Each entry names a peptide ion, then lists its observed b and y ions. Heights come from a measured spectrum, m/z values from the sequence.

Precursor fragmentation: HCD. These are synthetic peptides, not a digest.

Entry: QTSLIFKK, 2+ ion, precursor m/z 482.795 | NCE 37
147.113 70 y(1)
230.114 15 b(2)
268.184 2 y(4)++
275.208 88 y(2)
317.146 3 b(3)
324.726 3 y(5)++
368.242 5 y(6)++
409.742 5 b(7)++
418.766 2 y(7)++
422.276 100 y(3)
430.230 2 b(4)
535.360 64 y(4)
648.444 16 y(5)
690.382 1 b(6)
735.476 30 y(6)
818.477 4 b(7)
836.524 8 y(7)

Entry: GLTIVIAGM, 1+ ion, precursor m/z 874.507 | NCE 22
207.080 2 y(2)
272.160 5 b(3)
278.117 3 y(3)
385.245 27 b(4)
391.201 11 y(4)
484.313 97 b(5)
490.269 19 y(5)
597.397 84 b(6)
603.353 4 y(6)
668.434 100 b(7)
704.401 6 y(7)
725.456 39 b(8)

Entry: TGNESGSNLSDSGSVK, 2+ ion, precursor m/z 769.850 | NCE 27
147.113 9 y(1)
159.076 8 b(2)
246.181 5 y(2)
273.119 22 b(3)
333.213 4 y(3)
390.235 6 y(4)
402.162 26 b(4)
477.267 24 y(5)
489.194 8 b(5)
546.215 2 b(6)
592.294 16 y(6)
633.247 2 b(7)
633.794 2 y(13)++
679.326 55 y(7)
690.815 6 y(14)++
719.326 3 y(15)++
747.290 3 b(8)
792.410 26 y(8)
860.374 8 b(9)
906.453 29 y(9)
947.406 2 b(10)
993.485 26 y(10)
1050.506 77 y(11)
1062.433 2 b(11)
1137.538 100 y(12)
1266.581 23 y(13)
1380.624 3 y(14)

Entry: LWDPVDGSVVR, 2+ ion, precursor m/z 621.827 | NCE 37
175.119 18 y(1)
274.187 1 y(2)
300.171 13 b(2)
414.732 10 y(8)++
415.198 4 b(3)
460.288 1 y(4)
517.309 49 y(5)
632.336 29 y(6)
731.405 13 y(7)
828.457 100 y(8)
943.484 25 y(9)
1129.564 2 y(10)

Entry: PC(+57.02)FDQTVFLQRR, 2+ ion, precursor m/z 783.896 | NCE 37
175.119 100 y(1)
258.091 82 b(2)
331.220 3 y(2)
405.159 12 b(3)
459.279 3 y(3)
460.277 4 y(7)++
520.186 31 b(4)
524.307 83 y(8)++
572.363 4 y(4)
581.820 6 y(9)++
648.245 7 b(5)
655.354 9 y(10)++
719.431 8 y(5)
735.370 18 y(11)++
749.292 3 b(6)
818.500 5 y(6)
848.361 4 b(7)
919.547 6 y(7)
995.429 2 b(8)
1047.606 7 y(8)
1162.633 4 y(9)
1309.701 4 y(10)
1392.673 9 b(11)

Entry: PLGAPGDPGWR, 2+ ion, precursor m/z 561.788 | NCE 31
175.119 3 y(1)
211.144 17 b(2)
268.166 31 b(3)
339.203 32 b(4)
392.690 9 y(7)++
428.209 1 y(8)++
513.262 1 y(10)++
515.273 100 y(4)
608.304 9 b(7)
687.321 3 y(6)
784.374 57 y(7)
855.411 4 y(8)
912.432 43 y(9)
1025.516 10 y(10)

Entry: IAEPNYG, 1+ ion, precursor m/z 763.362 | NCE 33
185.128 21 b(2)
239.103 9 y(2)
314.171 9 b(3)
353.146 18 y(3)
411.224 1 b(4)
450.198 100 y(4)
525.267 2 b(5)
579.241 2 y(5)
688.330 4 b(6)

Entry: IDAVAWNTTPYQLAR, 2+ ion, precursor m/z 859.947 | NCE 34
175.119 19 y(1)
229.118 84 b(2)
246.156 9 y(2)
300.155 100 b(3)
359.240 8 y(3)
399.224 9 b(4)
470.261 7 b(5)
487.299 5 y(4)
650.362 3 y(5)
656.340 3 b(6)
747.415 62 y(6)
848.462 24 y(7)
949.510 34 y(8)
1063.553 59 y(9)
1232.595 9 b(11)
1249.632 53 y(10)
1320.670 45 y(11)
1419.738 3 y(12)

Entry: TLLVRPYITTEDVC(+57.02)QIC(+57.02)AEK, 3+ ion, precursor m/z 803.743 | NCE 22
147.113 30 y(1)
215.139 34 b(2)
276.155 16 y(2)
328.223 14 b(3)
347.193 34 y(3)
454.702 31 y(7)++
478.800 6 b(8)++
504.236 16 y(8)++
507.223 70 y(4)
529.324 14 b(9)++
561.750 7 y(9)++
583.393 9 b(5)
620.307 26 y(5)
644.369 8 b(11)++
676.795 16 y(11)++
701.882 73 b(12)++
727.319 7 y(12)++
748.366 37 y(6)
751.417 20 b(13)++
831.432 6 b(14)++
843.509 14 b(7)
895.461 21 b(15)++
908.396 100 y(7)
952.003 17 b(16)++
956.593 40 b(8)
1007.465 21 y(8)
1032.019 15 b(17)++
1041.503 16 y(17)++
1057.641 12 b(9)
1067.537 7 b(18)++
1098.045 44 y(18)++
1122.492 38 y(9)
1132.058 15 b(19)++
1158.688 7 b(10)
1251.534 14 y(10)
1402.758 25 b(12)
1501.826 15 b(13)

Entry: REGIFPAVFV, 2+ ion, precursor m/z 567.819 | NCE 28
118.086 3 y(1)
265.155 50 y(2)
350.692 8 b(6)++
364.223 1 y(3)
386.211 9 b(7)++
435.745 6 b(8)++
456.257 2 b(4)
509.279 2 b(9)++
532.313 3 y(5)
603.325 15 b(5)
771.415 44 b(7)
870.483 100 b(8)
1017.552 10 b(9)